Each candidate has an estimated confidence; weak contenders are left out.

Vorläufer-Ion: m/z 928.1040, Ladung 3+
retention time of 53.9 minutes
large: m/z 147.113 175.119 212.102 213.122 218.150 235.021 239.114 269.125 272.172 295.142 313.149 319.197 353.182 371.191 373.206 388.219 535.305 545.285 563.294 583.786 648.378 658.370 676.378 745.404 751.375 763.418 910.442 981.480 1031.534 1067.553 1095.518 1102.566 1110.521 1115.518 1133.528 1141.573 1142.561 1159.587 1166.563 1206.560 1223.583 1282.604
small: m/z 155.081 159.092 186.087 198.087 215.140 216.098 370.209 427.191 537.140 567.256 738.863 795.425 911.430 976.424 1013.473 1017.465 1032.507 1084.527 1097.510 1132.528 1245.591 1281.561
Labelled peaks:
147.113: y1
218.150: y2
319.197: y3
1133.528: y10
239.114: b2
563.294: b6
676.378: b7
910.442: b9
981.480: b10
1095.518: b11
1166.563: b12
583.786: b12(2+)
1223.583: b13
1115.518: y10-H2O
545.285: b6-H2O
658.370: b7-H2O
745.404: b8-H2O
373.206: b8-H2O(2+)
1102.566: b12-CH4SO
1159.587: b13-CH4SO
1206.560: b13-NH3
648.378: a7
155.081: GP internal
186.087: AN internal
198.087: NT-H2O internal
212.102: PN internal
216.098: NT internal
269.125: GPN internal
295.142: FF internal
313.149: PNT internal
427.191: PNTN internal
First choice: HTGPGILSM[+15.9949]ANAGPNTNGSQFFIC[+31.9898]TAK 80%
Precursor neutral mass: 2781.290 Da

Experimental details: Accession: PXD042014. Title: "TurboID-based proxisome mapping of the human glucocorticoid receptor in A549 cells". The origin of the sample is Homo sapiens. Sample details: strain: A549; material: cells; extract: streptavidin pull-down of biotinylated proteins. Enzyme: trypsin. Run on Q Exactive HF, fragmented with HCD.